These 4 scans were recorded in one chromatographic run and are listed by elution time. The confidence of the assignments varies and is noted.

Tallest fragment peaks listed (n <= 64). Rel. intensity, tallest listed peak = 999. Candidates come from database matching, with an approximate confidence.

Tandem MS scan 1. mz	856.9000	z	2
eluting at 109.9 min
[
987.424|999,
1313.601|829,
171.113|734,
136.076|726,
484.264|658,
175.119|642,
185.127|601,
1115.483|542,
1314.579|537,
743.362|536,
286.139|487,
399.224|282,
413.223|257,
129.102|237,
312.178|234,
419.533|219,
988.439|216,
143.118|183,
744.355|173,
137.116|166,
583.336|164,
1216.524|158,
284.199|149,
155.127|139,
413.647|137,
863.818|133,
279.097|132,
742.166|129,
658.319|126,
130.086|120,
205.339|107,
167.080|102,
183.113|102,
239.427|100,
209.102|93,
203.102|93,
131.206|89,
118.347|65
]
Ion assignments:
m/z 175.119: y1
m/z 312.178: y2
m/z 413.223: y3
m/z 484.264: y4
m/z 583.336: y5
m/z 743.362: y6
m/z 987.424: y8
m/z 1115.483: y9
m/z 1216.524: y10
m/z 1313.601: y11
m/z 171.113: b2
m/z 284.199: b3
m/z 399.224: b4
m/z 143.118: a2
m/z 286.139: internal-GLD
Best hit: LGLDPTQEDC[+57.0215]VATHR selected as M+1 - 55% or LGLDPTQ[+0.9840]EDC[+57.0215]VATHR - 35%
A deamidated peptide is hard to tell from a heavier isotope of the unmodified one.
Species: Homo sapiens

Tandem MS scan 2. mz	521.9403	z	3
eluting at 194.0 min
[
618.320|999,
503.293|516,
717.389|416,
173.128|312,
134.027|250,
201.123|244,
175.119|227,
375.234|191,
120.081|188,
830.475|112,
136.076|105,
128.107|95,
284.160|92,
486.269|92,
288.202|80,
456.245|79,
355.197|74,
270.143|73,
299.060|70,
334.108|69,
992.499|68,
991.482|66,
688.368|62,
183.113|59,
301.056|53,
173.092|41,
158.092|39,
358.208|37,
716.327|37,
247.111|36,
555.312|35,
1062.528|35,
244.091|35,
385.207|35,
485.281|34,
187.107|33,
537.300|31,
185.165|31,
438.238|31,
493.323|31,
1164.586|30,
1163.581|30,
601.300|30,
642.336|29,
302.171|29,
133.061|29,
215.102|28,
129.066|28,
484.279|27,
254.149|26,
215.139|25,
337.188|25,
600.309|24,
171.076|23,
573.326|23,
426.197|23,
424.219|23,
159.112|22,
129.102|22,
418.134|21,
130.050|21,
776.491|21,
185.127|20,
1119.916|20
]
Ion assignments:
m/z 175.119: y1
m/z 288.202: y2
m/z 375.234: y3
m/z 503.293: y4
m/z 618.320: y5
m/z 717.389: y6
m/z 830.475: y7
m/z 201.123: b2
m/z 573.326: b6
m/z 158.092: y1-NH3
m/z 358.208: y3-NH3
m/z 485.281: y4-H2O
m/z 486.269: y4-NH3
m/z 600.309: y5-H2O
m/z 183.113: b2-H2O
m/z 270.143: b3-H2O
m/z 484.279: b5-H2O
m/z 555.312: b6-H2O
m/z 173.128: a2
m/z 173.092: internal-TA
m/z 187.107: internal-VD-CO
m/z 215.102: internal-VD
m/z 215.139: internal-LT
m/z 244.091: internal-DQ
m/z 284.160: internal-TSL-H2O
m/z 302.171: internal-TSL
m/z 456.245: internal-LVDQ
Best hit: VTSLTAC[+57.0215]LVDQSLR selected as M+1 - 90%
Formula: C65H115N19O23S | Calculated monoisotopic mass: 1561.8134 Da | Backbone bonds with an ion: 9 of 13 | Species: Homo sapiens

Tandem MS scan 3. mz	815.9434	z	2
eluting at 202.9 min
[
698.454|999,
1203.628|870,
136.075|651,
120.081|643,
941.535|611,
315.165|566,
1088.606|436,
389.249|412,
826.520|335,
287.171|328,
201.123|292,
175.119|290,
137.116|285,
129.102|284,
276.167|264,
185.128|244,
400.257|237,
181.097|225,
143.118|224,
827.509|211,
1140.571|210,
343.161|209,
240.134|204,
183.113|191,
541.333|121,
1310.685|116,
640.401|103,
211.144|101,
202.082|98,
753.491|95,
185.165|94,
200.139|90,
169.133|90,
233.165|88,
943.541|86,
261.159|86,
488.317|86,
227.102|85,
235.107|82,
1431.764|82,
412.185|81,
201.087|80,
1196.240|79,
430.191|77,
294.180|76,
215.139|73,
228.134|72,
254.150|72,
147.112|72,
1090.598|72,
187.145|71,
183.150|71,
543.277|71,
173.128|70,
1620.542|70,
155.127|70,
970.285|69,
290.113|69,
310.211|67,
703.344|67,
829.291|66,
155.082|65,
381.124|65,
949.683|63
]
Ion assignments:
m/z 175.119: y1
m/z 276.167: y2
m/z 389.249: y3
m/z 488.317: y4
m/z 698.454: y6
m/z 826.520: y7
m/z 941.535: y8
m/z 1088.606: y9
m/z 1203.628: y10
m/z 201.123: b2
m/z 315.165: b4
m/z 543.277: b6
m/z 183.113: b2-H2O
m/z 240.134: b3-H2O
m/z 173.128: a2
m/z 287.171: a4
m/z 183.150: internal-PL-CO
m/z 187.145: internal-IT-CO
m/z 202.082: internal-SGG
m/z 211.144: internal-PL
m/z 215.139: internal-IT
m/z 228.134: internal-GGI
m/z 310.211: internal-PLV
m/z 343.161: internal-GGID
m/z 120.081: immonium F
Best hit: LSGGIDFN[+0.9840]QPLVITR - 60% or LSGGIDFNQ[+0.9840]PLVITR - 40%
These differ only in where the modification sits.
Species: Homo sapiens

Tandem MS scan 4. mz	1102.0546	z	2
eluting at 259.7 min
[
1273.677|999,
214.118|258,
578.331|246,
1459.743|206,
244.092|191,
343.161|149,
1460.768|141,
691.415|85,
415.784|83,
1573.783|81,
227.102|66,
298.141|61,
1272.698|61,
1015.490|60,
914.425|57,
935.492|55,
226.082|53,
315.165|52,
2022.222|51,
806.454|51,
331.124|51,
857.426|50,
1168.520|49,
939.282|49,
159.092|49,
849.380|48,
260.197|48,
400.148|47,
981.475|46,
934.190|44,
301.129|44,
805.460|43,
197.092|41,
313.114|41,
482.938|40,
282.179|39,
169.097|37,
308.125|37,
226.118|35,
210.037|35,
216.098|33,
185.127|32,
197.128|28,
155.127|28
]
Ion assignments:
m/z 260.197: y2
m/z 578.331: y5
m/z 691.415: y6
m/z 935.492: y8
m/z 1273.677: y11
m/z 1459.743: y12
m/z 1573.783: y13
m/z 214.118: b2
m/z 343.161: b3
m/z 197.092: b2-NH3
m/z 315.165: a3
m/z 216.098: internal-NE-CO
m/z 226.082: internal-NE-H2O
m/z 226.118: internal-PQ
m/z 244.092: internal-NE
m/z 301.129: internal-NW
m/z 313.114: internal-NES-H2O
m/z 331.124: internal-NES
m/z 159.092: immonium W
Best hit: VNESSLNWPQLEN[+0.9840]IGNFIK - 80% or VNESSLNWPQ[+0.9840]LENIGNFIK - 15%
These differ only in where the modification sits.
Species: Homo sapiens

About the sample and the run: Taxon: Homo sapiens. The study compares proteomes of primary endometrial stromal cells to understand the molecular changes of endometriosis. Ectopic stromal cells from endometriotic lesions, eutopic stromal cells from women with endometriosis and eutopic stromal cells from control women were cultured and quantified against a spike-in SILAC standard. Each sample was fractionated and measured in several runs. Sample details: material: ectopic endometriotic stromal cells; method: SILAC spike-in standard, Q Exactive LC-MS/MS. The peptides come from proteins digested with trypsin. The technique used to fragment the peptides was HCD.